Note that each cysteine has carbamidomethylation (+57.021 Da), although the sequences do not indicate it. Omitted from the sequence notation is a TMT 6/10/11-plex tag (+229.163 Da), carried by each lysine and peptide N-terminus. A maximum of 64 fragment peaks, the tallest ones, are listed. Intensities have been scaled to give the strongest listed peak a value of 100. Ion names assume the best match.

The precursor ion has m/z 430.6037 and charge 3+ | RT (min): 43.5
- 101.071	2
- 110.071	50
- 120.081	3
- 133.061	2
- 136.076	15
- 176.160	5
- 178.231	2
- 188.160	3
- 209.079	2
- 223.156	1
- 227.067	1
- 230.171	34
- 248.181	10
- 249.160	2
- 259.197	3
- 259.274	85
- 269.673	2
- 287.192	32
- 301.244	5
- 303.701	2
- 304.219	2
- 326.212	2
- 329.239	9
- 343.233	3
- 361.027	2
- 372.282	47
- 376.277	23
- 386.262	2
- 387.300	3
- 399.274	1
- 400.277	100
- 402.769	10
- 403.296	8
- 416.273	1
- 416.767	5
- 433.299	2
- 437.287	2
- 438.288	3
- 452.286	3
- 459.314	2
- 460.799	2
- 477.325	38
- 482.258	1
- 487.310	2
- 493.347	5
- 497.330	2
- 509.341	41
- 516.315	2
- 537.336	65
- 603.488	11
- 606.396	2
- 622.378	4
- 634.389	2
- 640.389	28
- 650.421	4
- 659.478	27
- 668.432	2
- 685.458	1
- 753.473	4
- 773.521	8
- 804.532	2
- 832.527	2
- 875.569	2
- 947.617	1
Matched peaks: [(376.277, "y1 +K"), (477.325, "y2 +T"), (640.389, "y3 +Y"), (753.473, "y4 +L"), (287.192, "b1 +G"), (400.277, "b2 +I"), (537.336, "b3 +H"), (650.421, "b4 +L"), (459.314, "y2-H2O"), (622.378, "y3-H2O"), (259.197, "a1"), (372.282, "a2"), (509.341, "a3"), (110.071, "imm H"), (136.076, "imm Y"), (230.171, "whole tag")]
Suggested sequence: GIHLYTK [near certain, 99%]
Monoisotopic mass: 1288.7909 Da; Mass error: -1.3 ppm; Cleavages seen: 6 of 6; From protein: Anti-sigma-G factor Gin (csfB, P37534); Measured neutral mass: 1288.789 Da; Order not fixed by the main ion series: none

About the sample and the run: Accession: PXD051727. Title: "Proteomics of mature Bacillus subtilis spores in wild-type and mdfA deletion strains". Taxon: Bacillus subtilis PY79. The sample: strain: PY79; material: mature spores; extract: high pH reversed-phase peptide fraction; fraction: 7. Proteins were proteolysed with trypsin. Data acquired on Orbitrap Fusion.